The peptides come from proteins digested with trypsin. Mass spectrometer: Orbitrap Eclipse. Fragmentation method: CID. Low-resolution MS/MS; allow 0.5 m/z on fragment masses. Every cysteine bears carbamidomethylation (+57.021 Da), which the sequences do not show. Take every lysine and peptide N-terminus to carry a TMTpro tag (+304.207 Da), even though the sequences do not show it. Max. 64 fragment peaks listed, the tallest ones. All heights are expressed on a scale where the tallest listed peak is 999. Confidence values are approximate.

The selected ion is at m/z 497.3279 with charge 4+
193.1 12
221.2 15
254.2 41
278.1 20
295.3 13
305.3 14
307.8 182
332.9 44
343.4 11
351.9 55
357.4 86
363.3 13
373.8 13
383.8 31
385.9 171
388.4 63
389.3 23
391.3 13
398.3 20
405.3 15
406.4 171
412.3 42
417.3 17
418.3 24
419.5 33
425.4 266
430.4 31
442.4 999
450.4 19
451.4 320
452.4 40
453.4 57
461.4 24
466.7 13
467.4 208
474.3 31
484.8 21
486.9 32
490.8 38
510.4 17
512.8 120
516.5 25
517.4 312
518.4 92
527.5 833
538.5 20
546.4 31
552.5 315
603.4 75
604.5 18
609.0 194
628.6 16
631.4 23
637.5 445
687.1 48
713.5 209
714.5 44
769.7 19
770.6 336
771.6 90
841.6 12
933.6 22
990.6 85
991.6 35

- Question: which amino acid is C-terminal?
  Residue: lysine (K).

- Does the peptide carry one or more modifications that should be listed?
  No modification to report.

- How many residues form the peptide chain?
  The peptide is 10 residues long.

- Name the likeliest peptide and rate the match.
  LVPVGYGIKK
ID confidence: confident

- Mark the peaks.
  307.8 b3^2+; 357.4 b4^2+; 385.9 b5^2+; 406.4 y5^3+; 418.3 b1; 425.4 y6^3+; 442.4 y2^2+; 451.4 y1; 452.4 y1 isotope; 467.4 b6^2+; 486.9 b7-H2O^2+; 517.4 b2; 518.4 b2 isotope; 527.5 y4^2+; 552.5 b8^2+; 609.0 y5^2+; 637.5 y6^2+; 687.1 y7^2+; 713.5 b4; 714.5 b4 isotope; 770.6 b5; 771.6 b5 isotope; 933.6 b6; 990.6 b7; 991.6 b7 isotope

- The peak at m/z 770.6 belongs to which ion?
  m/z 770.6, ion b5, the first 5 residues (LVPVG), charge 1+.

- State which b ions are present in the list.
  b1, b2, b3, b4, b5, b6, b7 and b8.

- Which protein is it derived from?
  Elongation factor 1-beta (EEF1B2, P24534), residues 177 to 186.